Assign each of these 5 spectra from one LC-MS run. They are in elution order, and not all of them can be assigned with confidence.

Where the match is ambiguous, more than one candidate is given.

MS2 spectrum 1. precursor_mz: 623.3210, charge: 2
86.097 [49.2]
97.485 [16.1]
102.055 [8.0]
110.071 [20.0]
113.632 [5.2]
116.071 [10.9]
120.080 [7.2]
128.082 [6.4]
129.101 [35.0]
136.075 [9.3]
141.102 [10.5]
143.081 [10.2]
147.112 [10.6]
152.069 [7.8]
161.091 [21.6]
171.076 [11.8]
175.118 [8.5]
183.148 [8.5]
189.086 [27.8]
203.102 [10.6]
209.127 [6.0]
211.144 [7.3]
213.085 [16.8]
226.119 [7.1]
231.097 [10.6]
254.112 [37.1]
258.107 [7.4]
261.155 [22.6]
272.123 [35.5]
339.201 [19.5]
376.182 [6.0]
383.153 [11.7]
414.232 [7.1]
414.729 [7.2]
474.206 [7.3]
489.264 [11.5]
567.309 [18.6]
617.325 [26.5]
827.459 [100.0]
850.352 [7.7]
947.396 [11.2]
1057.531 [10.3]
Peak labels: y1 +K 147.112, y2 +N 261.155, y3 +N(deam) 376.182, y4 +L 489.264, y5 +Q 617.325, y7 +PI 827.459, y7++ 414.232, b2 +ST 189.086, y1-H2O 129.101, b2-H2O 171.076, b3-H2O 272.123, a2 161.091, PI-CO internal 183.148, TT internal 203.102, PI internal 211.144, TE-H2O internal 213.085, TE internal 231.097, PIQ internal 339.201, PIQLN(deam) internal 567.309, Imm-L/I 86.097, Imm-E 102.055
Likeliest peptide: STTEPIQLN(deam)NK
Confidence: high, 95%
Chemical formula: C52H88N14O21 | Intensity explained: 67% | Cleavages seen: 7 of 10

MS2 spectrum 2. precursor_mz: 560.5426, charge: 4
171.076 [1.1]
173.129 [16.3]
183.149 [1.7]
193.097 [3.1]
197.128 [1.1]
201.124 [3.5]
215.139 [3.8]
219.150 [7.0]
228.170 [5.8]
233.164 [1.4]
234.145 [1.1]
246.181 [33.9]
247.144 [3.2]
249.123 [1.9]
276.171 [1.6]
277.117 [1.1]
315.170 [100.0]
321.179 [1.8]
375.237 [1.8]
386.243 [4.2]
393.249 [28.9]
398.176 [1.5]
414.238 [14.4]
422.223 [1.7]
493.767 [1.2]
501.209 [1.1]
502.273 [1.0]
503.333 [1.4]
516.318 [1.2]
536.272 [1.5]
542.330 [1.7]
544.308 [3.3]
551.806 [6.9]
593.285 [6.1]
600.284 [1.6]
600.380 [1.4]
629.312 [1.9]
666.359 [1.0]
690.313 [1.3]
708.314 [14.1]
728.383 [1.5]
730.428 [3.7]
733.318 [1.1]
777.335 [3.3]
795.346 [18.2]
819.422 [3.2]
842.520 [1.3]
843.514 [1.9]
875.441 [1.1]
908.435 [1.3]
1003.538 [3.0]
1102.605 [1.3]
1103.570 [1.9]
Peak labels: y2 +SK 234.145, y3 +S 321.179, y4 +T 422.223, y5 +N 536.272, y6 +G 593.285, y7 +N(deam) 708.314, y8 +S 795.346, y8++ 398.176, y9 +I 908.435, b2 +KV 228.170, b3 +F 375.237, b4 +K 503.333, b5 +P 600.380, b9 1003.538, b9++ 502.273, b10 +V 1102.605, b10++ 551.806, y8-H2O 777.335, PSQGM internal 501.209
Likeliest peptide: KVFKPSQGMVVEISN(deam)GNTSSK via the M+1 peak
Confidence: high, 90%
Chemical formula: C96H160N26O33S | Intensity explained: 22% | Cleavages seen: 14 of 20 | Protein match: Fatty acid synthase subunit beta (FAS1, P07149)

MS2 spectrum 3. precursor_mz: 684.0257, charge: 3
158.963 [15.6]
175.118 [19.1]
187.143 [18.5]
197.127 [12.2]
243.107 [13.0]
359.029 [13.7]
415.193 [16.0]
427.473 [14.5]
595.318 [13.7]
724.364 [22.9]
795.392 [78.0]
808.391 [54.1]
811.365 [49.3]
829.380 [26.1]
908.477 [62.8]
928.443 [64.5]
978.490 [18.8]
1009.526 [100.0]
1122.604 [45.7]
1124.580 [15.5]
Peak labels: y1 +R 175.118, y4 +YEK 595.318, y5 +E 724.364, y6 +A 795.392, y7 +L 908.477, y8 +T 1009.526, y9 +I 1122.604, b8 829.380, b8++ 415.193, b9 +V 928.443, b8-H2O 811.365, b11-H2O 1124.580
Likeliest peptide: RIEN(deam)GGNSVITLAEYEKR
Confidence: high, 85%
Lower-ranked matches: RIENGGN(deam)SVITLAEYEKR (very low, 5%)
Chemical formula: C87H144N26O31 | Intensity explained: 76% | Cleavages seen: 8 of 17 | Protein match: Signal recognition particle subunit SRP68 (SRP68, P38687)

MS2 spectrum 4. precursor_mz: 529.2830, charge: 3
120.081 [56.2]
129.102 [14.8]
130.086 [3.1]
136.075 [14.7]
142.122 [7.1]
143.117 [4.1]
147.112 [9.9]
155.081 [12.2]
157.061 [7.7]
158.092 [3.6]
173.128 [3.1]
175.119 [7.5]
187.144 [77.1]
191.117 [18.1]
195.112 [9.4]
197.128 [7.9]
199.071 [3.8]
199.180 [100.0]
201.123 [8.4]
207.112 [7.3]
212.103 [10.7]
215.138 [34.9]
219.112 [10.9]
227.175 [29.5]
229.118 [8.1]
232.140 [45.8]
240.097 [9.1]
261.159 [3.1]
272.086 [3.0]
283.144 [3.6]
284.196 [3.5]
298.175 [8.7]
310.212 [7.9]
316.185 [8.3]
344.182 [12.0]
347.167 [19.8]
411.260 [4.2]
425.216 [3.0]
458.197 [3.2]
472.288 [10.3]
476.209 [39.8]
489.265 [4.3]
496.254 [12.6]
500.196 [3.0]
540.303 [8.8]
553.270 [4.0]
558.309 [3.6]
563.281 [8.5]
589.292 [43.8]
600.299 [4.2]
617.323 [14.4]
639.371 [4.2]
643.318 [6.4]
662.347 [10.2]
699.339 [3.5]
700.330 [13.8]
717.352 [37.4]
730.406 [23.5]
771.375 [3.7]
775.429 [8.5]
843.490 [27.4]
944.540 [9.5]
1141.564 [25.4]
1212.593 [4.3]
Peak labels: none
Likeliest peptide: not identified

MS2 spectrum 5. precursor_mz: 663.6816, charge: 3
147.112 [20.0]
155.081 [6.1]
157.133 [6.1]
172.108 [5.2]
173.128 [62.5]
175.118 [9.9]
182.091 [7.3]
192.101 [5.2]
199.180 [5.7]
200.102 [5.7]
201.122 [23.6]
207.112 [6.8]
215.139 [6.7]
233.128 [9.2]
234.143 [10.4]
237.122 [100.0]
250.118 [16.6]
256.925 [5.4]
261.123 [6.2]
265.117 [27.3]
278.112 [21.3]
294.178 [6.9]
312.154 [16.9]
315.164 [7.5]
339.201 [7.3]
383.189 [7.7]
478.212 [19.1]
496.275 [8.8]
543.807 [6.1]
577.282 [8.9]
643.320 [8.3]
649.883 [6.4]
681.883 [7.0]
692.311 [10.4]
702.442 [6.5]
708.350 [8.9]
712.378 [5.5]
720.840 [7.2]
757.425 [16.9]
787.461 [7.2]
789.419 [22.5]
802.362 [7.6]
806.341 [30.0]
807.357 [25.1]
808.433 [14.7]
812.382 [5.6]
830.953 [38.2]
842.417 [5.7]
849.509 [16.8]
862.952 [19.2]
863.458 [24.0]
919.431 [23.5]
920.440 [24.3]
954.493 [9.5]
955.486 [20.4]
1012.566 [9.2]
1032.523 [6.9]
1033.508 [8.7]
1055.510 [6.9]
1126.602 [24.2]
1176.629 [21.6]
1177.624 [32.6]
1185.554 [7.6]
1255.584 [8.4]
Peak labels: y1 +K 147.112, y2 +S 234.143, y4 +DE 478.212, y5 +V 577.282, y6 +D 692.311, y7 +N 806.341, y8 +I 919.431, y9 +L 1032.523, b5 496.275, b7 +PD 708.350, b9 +VF 954.493, b8-H2O 789.419, y8 M+1 920.440
Likeliest peptide: LPVDAPDVFLINDVDESK via the M+3 peak
Confidence: high, 90%
Chemical formula: C89H140N20O31 | Intensity explained: 21% | Cleavages seen: 10 of 17 | Protein match: Protein SLA2 (SLA2, P33338)

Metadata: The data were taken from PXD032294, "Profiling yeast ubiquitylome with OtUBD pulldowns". The sample derives from Saccharomyces cerevisiae. The protease here was trypsin. Note that the instrument was Q Exactive.